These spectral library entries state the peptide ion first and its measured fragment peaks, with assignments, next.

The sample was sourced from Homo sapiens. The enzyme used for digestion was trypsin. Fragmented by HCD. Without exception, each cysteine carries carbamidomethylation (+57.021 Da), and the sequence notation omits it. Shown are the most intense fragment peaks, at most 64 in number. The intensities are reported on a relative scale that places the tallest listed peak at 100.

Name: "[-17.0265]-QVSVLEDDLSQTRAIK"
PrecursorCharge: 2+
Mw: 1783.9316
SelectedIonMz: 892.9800
peakList:
- [129.102, 17, "y1-H2O+"]
- [130.086, 16, "y1-NH3+"]
- [141.102, 6]
- [147.113, 30, "y1+"]
- [190.053, 18]
- [215.138, 4, "internal-LE-CO"]
- [243.133, 17, "internal-LE"]
- [260.197, 6, "y2+"]
- [294.951, 6]
- [298.141, 18, "b3+"]
- [351.204, 36]
- [369.213, 43, "a4+"]
- [379.196, 64, "b4-H2O+"]
- [397.208, 100, "b4+"]
- [400.255, 10]
- [404.198, 5]
- [407.198, 6]
- [417.124, 17]
- [447.260, 5]
- [455.180, 5]
- [473.187, 21, "internal-LEDD"]
- [487.332, 5, "y4+"]
- [510.290, 50, "b5+"]
- [515.790, 5]
- [516.296, 8, "y9++"]
- [573.808, 8, "y10++"]
- [588.375, 20, "y5+"]
- [608.317, 4]
- [638.331, 10, "y11++"]
- [638.831, 18]
- [670.372, 5]
- [675.376, 6]
- [694.873, 44, "y12++"]
- [711.164, 5]
- [716.435, 14, "y6+"]
- [744.402, 6, "y13++"]
- [744.930, 5]
- [761.224, 6]
- [774.907, 6]
- [777.391, 23]
- [778.386, 25]
- [787.929, 6, "y14++"]
- [803.475, 38, "y7+"]
- [809.329, 15]
- [824.326, 5]
- [831.427, 7]
- [839.334, 8]
- [860.843, 10]
- [873.471, 6]
- [883.964, 17, "precursor-H2O++"]
- [916.554, 39, "y8+"]
- [978.987, 16]
- [979.492, 26]
- [988.525, 6]
- [1031.580, 28, "y9+"]
- [1107.564, 8]
- [1129.566, 8, "y10-NH3+"]
- [1146.604, 57, "y10+"]
- [1148.582, 7]
- [1275.652, 58, "y11+"]
- [1388.741, 35, "y12+"]
- [1525.740, 16, "b14+"]
- [1611.837, 8]
- [1638.844, 19, "b15+"]
Match probability: 90%

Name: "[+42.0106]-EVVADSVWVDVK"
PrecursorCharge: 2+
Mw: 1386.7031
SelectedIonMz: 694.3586
peakList:
- [98.061, 7]
- [102.055, 27, "imm(E)"]
- [110.072, 3]
- [114.092, 7]
- [114.216, 10]
- [114.224, 5]
- [120.081, 14]
- [126.055, 28]
- [129.103, 11, "y1-H2O+"]
- [130.065, 8]
- [130.086, 8, "y1-NH3+"]
- [132.081, 3]
- [136.076, 11]
- [142.087, 2]
- [143.118, 4, "internal-VA-CO"]
- [144.066, 39, "a1+"]
- [147.113, 20, "y1+"]
- [159.092, 27, "imm(W)"]
- [171.113, 4, "internal-VA"]
- [171.149, 4, "internal-VV-CO"]
- [175.119, 6]
- [179.118, 4]
- [187.107, 2, "internal-SV"]
- [197.128, 4]
- [199.143, 3, "internal-VV"]
- [201.123, 3]
- [207.113, 20]
- [225.123, 56]
- [235.108, 4]
- [243.134, 100, "a2+"]
- [246.181, 23, "y2+"]
- [253.120, 20, "b2-H2O+"]
- [256.092, 4]
- [258.160, 4, "internal-VW-CO"]
- [268.165, 3]
- [271.129, 52, "b2+"]
- [284.125, 3]
- [286.154, 11, "internal-VW"]
- [306.179, 3]
- [327.166, 4]
- [352.185, 8, "b3-H2O+"]
- [355.163, 10]
- [361.207, 17, "y3+"]
- [370.197, 9, "b3+"]
- [373.173, 3, "internal-VADS"]
- [384.155, 4]
- [401.182, 11, "internal-WVD"]
- [454.229, 3]
- [456.849, 10]
- [456.918, 6]
- [460.276, 11, "y4+"]
- [472.245, 8]
- [541.241, 3]
- [587.275, 2]
- [640.305, 2]
- [646.354, 19, "y5+"]
- [658.322, 4]
- [773.349, 3]
- [832.443, 3, "y7+"]
- [872.407, 4]
- [947.477, 8, "y8+"]
- [1018.526, 16, "y9+"]
- [1019.513, 8]
- [1117.574, 10, "y10+"]
Match probability: 99%

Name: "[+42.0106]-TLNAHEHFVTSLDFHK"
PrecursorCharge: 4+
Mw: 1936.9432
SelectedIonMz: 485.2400
peakList:
- [110.072, 49, "imm(H)"]
- [116.070, 15, "a1+"]
- [120.081, 100, "imm(F)"]
- [129.102, 31, "y1-H2O+"]
- [130.086, 12, "y1-NH3+"]
- [136.076, 24]
- [144.065, 18, "b1+"]
- [147.113, 21, "y1+"]
- [159.092, 10]
- [173.129, 14, "internal-VT-CO"]
- [175.119, 27]
- [183.113, 11, "internal-VT-H2O"]
- [187.144, 30]
- [189.087, 12, "internal-TS"]
- [199.181, 17]
- [201.123, 19, "internal-VT"]
- [209.103, 10, "internal-AH"]
- [215.139, 17]
- [219.149, 6]
- [228.134, 13, "internal-LN"]
- [229.154, 40, "a2+"]
- [239.139, 11, "b2-H2O+"]
- [242.150, 11]
- [266.160, 12, "y2-H2O+"]
- [284.170, 25, "y2+"]
- [285.134, 22, "internal-HF"]
- [303.177, 11]
- [326.172, 14]
- [333.192, 10]
- [368.661, 12]
- [386.969, 25]
- [400.161, 10, "internal-DFH"]
- [403.233, 20]
- [411.207, 11]
- [425.206, 12, "b4-NH3+"]
- [431.241, 28, "y3+"]
- [432.225, 14]
- [445.000, 43]
- [474.740, 10]
- [477.240, 10]
- [506.738, 9]
- [513.340, 13]
- [532.272, 46]
- [546.268, 42, "y4+"]
- [575.350, 11]
- [579.285, 12, "b5+"]
- [581.309, 13]
- [588.284, 10, "b10-NH3++"]
- [589.246, 18]
- [645.353, 15]
- [659.354, 17, "y5+"]
- [677.380, 24]
- [694.321, 12]
- [702.335, 22]
- [729.457, 6]
- [736.313, 10]
- [745.394, 25]
- [746.387, 31, "y6+"]
- [756.442, 12]
- [786.442, 11]
- [826.444, 6]
- [829.412, 10, "y7-H2O+"]
- [847.426, 52, "y7+"]
- [849.417, 6]
Match probability: 90%

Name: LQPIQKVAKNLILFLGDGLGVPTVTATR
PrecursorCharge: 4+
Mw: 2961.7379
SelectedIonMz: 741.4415
peakList:
- [120.081, 4, "imm(F)"]
- [129.103, 4]
- [131.118, 7]
- [143.118, 1, "internal-VA-CO"]
- [171.113, 7, "internal-VA"]
- [175.119, 4, "y1+"]
- [181.097, 5, "internal-PT-H2O"]
- [183.114, 1]
- [183.150, 3, "internal-PI-CO"]
- [199.108, 7, "internal-PT"]
- [199.180, 1, "internal-LI-CO"]
- [200.140, 1, "internal-AK"]
- [208.097, 4]
- [211.145, 2, "internal-PI"]
- [225.124, 8, "b2-NH3+"]
- [227.176, 1, "internal-LI"]
- [228.135, 2, "internal-NL"]
- [233.165, 3, "internal-LF-CO"]
- [240.135, 1]
- [242.150, 17, "b2+"]
- [259.140, 1, "y2-NH3+"]
- [261.160, 3, "internal-LF"]
- [276.167, 1, "y2+"]
- [280.166, 3, "internal-VPT-H2O"]
- [297.156, 2]
- [298.176, 1, "internal-VPT"]
- [339.203, 5, "b3+"]
- [341.218, 2, "internal-NLI"]
- [343.162, 2, "internal-LGDG"]
- [347.204, 3, "y3+"]
- [373.214, 19, "y7++"]
- [381.213, 1]
- [399.225, 1, "internal-PTVT"]
- [433.209, 1, "internal-FLGD"]
- [448.252, 12, "y4+"]
- [467.301, 2, "internal-PIQK"]
- [547.321, 18, "y5+"]
- [566.368, 1, "internal-PIQKV"]
- [603.313, 1]
- [609.898, 1]
- [630.358, 1, "y6-H2O+"]
- [637.404, 3, "internal-PIQKVA"]
- [648.369, 16, "y6+"]
- [658.353, 4]
- [683.427, 2]
- [701.393, 3]
- [727.411, 6, "y7-H2O+"]
- [728.403, 4]
- [745.421, 100, "y7+"]
- [807.512, 1, "b7+"]
- [826.494, 1]
- [844.492, 3, "y8+"]
- [854.512, 2]
- [878.549, 1, "b8+"]
- [901.512, 10, "y9+"]
- [940.065, 1]
- [975.085, 1, "b18++"]
- [1105.718, 1]
- [1106.714, 1]
- [1218.801, 2]
- [1366.871, 1]
Match probability: 99%

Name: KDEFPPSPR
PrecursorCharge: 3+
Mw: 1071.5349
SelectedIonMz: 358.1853
peakList:
- [115.087, 1]
- [120.081, 21, "imm(F)"]
- [129.102, 6]
- [140.082, 2]
- [158.092, 2, "y1-NH3+"]
- [167.082, 4]
- [175.119, 13, "y1+"]
- [195.076, 2]
- [195.113, 2, "internal-PP"]
- [209.092, 3]
- [212.140, 3]
- [226.118, 6, "b2-H2O+"]
- [227.103, 4, "b2-NH3+"]
- [228.632, 3, "y4++"]
- [231.149, 9]
- [244.129, 21, "b2+"]
- [245.077, 5, "internal-DE"]
- [246.627, 1]
- [255.145, 15, "y2-NH3+"]
- [268.152, 3, "y5-H2O++"]
- [272.171, 15, "y2+"]
- [277.158, 7, "y5++"]
- [309.154, 1]
- [310.140, 3]
- [323.182, 2]
- [324.167, 2]
- [337.151, 1]
- [341.188, 4]
- [342.180, 2, "y3-NH3+"]
- [355.160, 7, "b3-H2O+"]
- [356.146, 2, "b3-NH3+"]
- [369.189, 7]
- [373.172, 10, "b3+"]
- [391.197, 8]
- [392.147, 4, "internal-DEF"]
- [408.234, 2]
- [426.246, 3]
- [438.247, 27, "y4-H2O+"]
- [456.257, 100, "y4+"]
- [474.236, 1]
- [475.220, 3]
- [484.217, 4]
- [492.246, 8, "a4+"]
- [502.229, 13, "b4-H2O+"]
- [503.222, 4]
- [520.241, 36, "b4+"]
- [535.297, 2, "y5-H2O+"]
- [553.309, 6, "y5+"]
- [589.299, 1, "a5+"]
- [617.297, 4, "b5+"]
Match probability: 99%